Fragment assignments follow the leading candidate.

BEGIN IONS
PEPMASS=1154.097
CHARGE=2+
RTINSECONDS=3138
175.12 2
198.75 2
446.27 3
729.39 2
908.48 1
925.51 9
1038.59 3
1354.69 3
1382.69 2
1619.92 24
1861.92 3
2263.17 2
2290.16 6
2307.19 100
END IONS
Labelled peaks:
  175.12 y1
  446.27 y4
  729.39 y7
  925.51 y9
  1038.59 y10
  1619.92 y16
  1382.69 b13
  1861.92 b18
  908.48 y9-17
  1354.69 a13
  2307.19 p
Match: GQQC[Carbamidomethyl]VDTGGPIRIPVGPETLGR
Reliability: 90%
PTMs: carbamidomethylation on C4; Calculated mass: 2306.1801 Da; Explained intensity: 94%; Cleavages seen: 6 of 21; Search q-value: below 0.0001; Taxon: Schistosoma mansoni; Order not fixed by the main ion series: G1-D6, T7-R12, P14-V15, G16-E18, T19-G21

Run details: Organism: Schistosoma mansoni. The sample: material: esophageal fragment; time: adult, 45 days after mouse infection. The protease here was trypsin.